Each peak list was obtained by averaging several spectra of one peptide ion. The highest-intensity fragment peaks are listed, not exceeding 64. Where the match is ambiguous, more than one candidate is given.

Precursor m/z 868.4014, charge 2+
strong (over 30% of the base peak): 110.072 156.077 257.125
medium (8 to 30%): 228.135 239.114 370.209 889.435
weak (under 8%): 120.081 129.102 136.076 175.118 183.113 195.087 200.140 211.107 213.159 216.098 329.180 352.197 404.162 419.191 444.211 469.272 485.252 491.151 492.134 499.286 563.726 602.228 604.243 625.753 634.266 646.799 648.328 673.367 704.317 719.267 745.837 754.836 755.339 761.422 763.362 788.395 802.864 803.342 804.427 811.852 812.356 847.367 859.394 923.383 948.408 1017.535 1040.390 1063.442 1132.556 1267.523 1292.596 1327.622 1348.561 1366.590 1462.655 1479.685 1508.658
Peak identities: 156.077 is y1+ +H, 257.125 is y2+ +T, 370.209 is y3+ +I, 469.272 is y4+ +V, 673.367 is y6+ +GF, 788.395 is y7+ +D, 889.435 is y8+ +T, 1017.535 is y9+ +K, 1132.556 is y10+ +D, 1292.596 is y11+ +C[Carbamidomethyl], 646.799 is y11++, 704.317 is y12++ +D, 1508.658 is y13+ +T, 754.836 is y13++, 811.852 is y14++ +N, 228.135 is b2+ +IN, 329.180 is b3+ +T, 444.211 is b4+ +D, 604.243 is b5+ +C[Carbamidomethyl], 719.267 is b6+ +D, 847.367 is b7+ +K, 948.408 is b8+ +T, 1063.442 is b9+ +D, 1267.523 is b11+ +GF, 634.266 is b11++, 1366.590 is b12+ +V, 1479.685 is b13+ +I, 239.114 is y2-H2O+, 352.197 is y3-H2O+, 745.837 is y13-H2O++, 802.864 is y14-H2O++, 803.342 is y14-NH3++, 211.107 is b2-NH3+, 625.753 is b11-NH3++, 1462.655 is b13-NH3+, 200.140 is a2+, 859.394 is p-H2O++, 213.159 is internal VI, 216.098 is internal NT, 404.162 is internal C[Carbamidomethyl]DK, 419.191 is internal DGFV, 491.151 is internal NTDC[Carbamidomethyl], 492.134 is internal TDC[Carbamidomethyl]D, 110.072 is imm. H, 120.081 is imm. F, 755.339 is y13++ M+1, 812.356 is y14++ M+1
Interpretation: INTDC[Carbamidomethyl]DKTDGFVITH
ID confidence: very strong
Modifications: carbamidomethylation on C5
Calculated mass: 1734.7883 Da
Explained intensity: 91%
Protein match: L-asparaginase 2 (ansB, P00805)
Residues: 95-109
Species: Escherichia coli
Residues the ladder does not order: G10-F11

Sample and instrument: The origin of the sample is Escherichia coli. Fragmentation mode: HCD.